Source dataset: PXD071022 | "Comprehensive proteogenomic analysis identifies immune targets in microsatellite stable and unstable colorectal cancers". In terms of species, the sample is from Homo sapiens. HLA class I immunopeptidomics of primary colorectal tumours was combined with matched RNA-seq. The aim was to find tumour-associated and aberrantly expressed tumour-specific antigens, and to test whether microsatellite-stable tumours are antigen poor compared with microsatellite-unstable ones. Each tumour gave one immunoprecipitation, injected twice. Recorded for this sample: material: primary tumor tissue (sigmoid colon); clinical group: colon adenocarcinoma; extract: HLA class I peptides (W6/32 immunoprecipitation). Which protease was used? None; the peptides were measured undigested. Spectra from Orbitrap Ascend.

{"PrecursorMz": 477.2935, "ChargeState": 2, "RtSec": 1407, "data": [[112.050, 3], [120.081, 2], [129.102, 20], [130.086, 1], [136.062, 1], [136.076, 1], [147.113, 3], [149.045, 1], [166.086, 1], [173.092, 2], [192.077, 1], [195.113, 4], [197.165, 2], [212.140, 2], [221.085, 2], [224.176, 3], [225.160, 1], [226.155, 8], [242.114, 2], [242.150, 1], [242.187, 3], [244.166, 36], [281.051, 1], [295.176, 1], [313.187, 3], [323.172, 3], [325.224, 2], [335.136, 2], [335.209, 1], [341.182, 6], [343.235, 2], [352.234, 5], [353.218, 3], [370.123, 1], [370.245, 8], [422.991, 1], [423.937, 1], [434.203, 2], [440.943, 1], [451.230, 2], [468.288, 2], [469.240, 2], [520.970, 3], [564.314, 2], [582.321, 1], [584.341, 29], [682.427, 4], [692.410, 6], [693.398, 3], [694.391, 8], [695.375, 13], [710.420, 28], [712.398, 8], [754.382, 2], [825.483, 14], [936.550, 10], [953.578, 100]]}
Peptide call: KLQPGSVPK
Confidence: very high
Runners-up: none
Modifications: none | Molecular formula: C43H76N12O12 | Precursor mass error: +2.0 ppm | Share of listed intensity explained: 83% | Source protein: Calponin-2 (CNN2, Q99439) | Residues: 66-74 | Protein's organism: Homo sapiens | Measured neutral mass: 952.572 Da
Ions assigned: 129.102 -> y1-H2O; 130.086 -> y1-NH3; 147.113 -> y1; 224.176 -> b2-H2O; 225.160 -> b2-NH3; 226.155 -> y2-H2O; 242.114 -> int PGS; 242.150 -> int LQ; 242.187 -> b2; 244.166 -> y2; 325.224 -> y3-H2O; 341.182 -> int PGSV; 343.235 -> y3; 352.234 -> b3-H2O; 353.218 -> b3-NH3; 370.245 -> b3; 468.288 -> prec-H2O²⁺; 584.341 -> y6; 682.427 -> a7; 692.410 -> b7-H2O; 693.398 -> b7-NH3; 694.391 -> y7-H2O; 695.375 -> y7-NH3; 710.420 -> b7; 712.398 -> y7; 825.483 -> y8; 953.578 -> prec